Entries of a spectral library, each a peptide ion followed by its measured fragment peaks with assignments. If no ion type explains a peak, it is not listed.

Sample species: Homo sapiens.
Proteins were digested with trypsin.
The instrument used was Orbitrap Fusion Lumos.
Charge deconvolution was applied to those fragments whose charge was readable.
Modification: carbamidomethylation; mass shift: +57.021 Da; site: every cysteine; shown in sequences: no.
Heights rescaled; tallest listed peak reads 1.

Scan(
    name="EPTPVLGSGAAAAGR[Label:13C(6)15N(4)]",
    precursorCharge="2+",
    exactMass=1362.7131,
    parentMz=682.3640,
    peaks={
    169.134: (0.093, "int. PV-CO"),
    185.128: (0.064, "y1"),
    197.129: (0.067, "int. PV"),
    199.108: (0.039, "a2"),
    209.092: (0.024, "b2-H2O"),
    227.103: (0.022, "b2"),
    242.149: (0.031, "y2"),
    270.182: (0.126, "int. VLG"),
    310.140: (0.042, "b3-H2O"),
    310.212: (0.033, "int. PVL"),
    313.186: (0.026, "y3"),
    328.151: (0.020, "b3"),
    455.259: (0.034, "y5"),
    506.262: (0.249, "b5-H2O"),
    560.313: (0.031, "y13-H2O^2+"),
    583.320: (0.076, "y7"),
    619.343: (0.047, "b6-H2O"),
    670.352: (0.130, "y8"),
    727.373: (0.935, "y9"),
    822.447: (0.020, "y10-H2O"),
    840.458: (0.818, "y10"),
    939.527: (0.071, "y11"),
    1036.579: (1.000, "y12"),
    1137.626: (0.170, "y13")
}
)
Conf.: 0.99

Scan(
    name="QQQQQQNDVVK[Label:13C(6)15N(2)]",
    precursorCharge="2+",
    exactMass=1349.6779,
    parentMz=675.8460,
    peaks={
    137.117: (0.178, "y1-H2O"),
    155.127: (0.607, "y1"),
    239.114: (0.177, "b2-H2O"),
    240.098: (0.569, "b2-NH3"),
    254.195: (0.377, "y2"),
    257.125: (0.433, "b2"),
    353.264: (0.223, "y3"),
    368.157: (0.483, "b3-NH3"),
    385.183: (0.281, "b3"),
    468.292: (0.243, "y4"),
    483.759: (0.084, "y8^2+"),
    486.194: (0.083, "int. QQND"),
    496.216: (0.346, "b4-NH3"),
    513.245: (0.130, "b4"),
    582.334: (0.432, "y5"),
    602.814: (0.153, "y10-H2O^2+"),
    611.816: (0.081, "y10^2+"),
    624.275: (0.174, "b5-NH3"),
    710.393: (0.856, "y6"),
    821.429: (0.335, "y7-NH3"),
    838.450: (0.770, "y7"),
    948.492: (0.076, "y8-H2O"),
    949.483: (0.259, "y8-NH3"),
    966.509: (0.573, "y8"),
    980.412: (0.134, "b8-H2O"),
    1077.541: (0.253, "y9-NH3"),
    1079.479: (0.298, "b9-H2O"),
    1094.567: (1.000, "y9"),
    1178.556: (0.085, "b10-H2O")
}
)
Conf.: 0.99